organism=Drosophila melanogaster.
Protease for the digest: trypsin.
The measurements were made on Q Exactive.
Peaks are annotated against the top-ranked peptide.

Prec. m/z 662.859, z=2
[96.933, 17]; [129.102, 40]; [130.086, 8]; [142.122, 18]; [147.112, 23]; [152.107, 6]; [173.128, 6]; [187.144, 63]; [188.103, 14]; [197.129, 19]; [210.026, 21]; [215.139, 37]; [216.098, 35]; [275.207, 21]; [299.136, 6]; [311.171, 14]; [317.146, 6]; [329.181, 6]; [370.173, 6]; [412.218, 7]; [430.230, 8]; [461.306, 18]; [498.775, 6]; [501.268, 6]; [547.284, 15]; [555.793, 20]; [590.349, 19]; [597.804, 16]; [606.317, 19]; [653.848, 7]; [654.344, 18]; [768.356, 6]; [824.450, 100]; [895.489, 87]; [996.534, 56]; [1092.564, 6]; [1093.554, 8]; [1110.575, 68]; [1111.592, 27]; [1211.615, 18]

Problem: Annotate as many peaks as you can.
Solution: 129.10 is y_1-H2O; 130.09 is y_1-NH3; 147.11 is y_1; 187.14 is a_2; 188.10 is TN-CO internal; 197.13 is b_2-H2O; 215.14 is b_2; 216.10 is TN internal; 275.21 is y_2; 299.14 is TNT-H2O internal; 311.17 is b_3-H2O; 317.15 is TNT internal; 329.18 is b_3; 412.22 is b_4-H2O; 430.23 is b_4; 461.31 is y_4; 498.78 is y_9++; 501.27 is b_5; 547.28 is y_10-NH3++; 555.79 is y_10++; 590.35 is y_5; 597.80 is y_11-NH3++; 606.32 is y_11++; 653.85 is precursor-H2O++; 654.34 is precursor-NH3++; 824.45 is y_7; 895.49 is y_8; 996.53 is y_9; 1092.56 is y_10-H2O; 1093.55 is y_10-NH3; 1110.58 is y_10; 1211.62 is y_11

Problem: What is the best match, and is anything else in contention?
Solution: LTNTAYAQ[+0.9840]SVKK
Reliability: high, 99%
Not ruled out: n/a

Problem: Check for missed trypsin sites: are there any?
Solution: 1 left uncut: after K11.

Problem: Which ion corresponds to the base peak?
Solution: m/z 824.450 corresponds to y_7, i.e. the last 7 residues (YAQSVKK), charge 1+.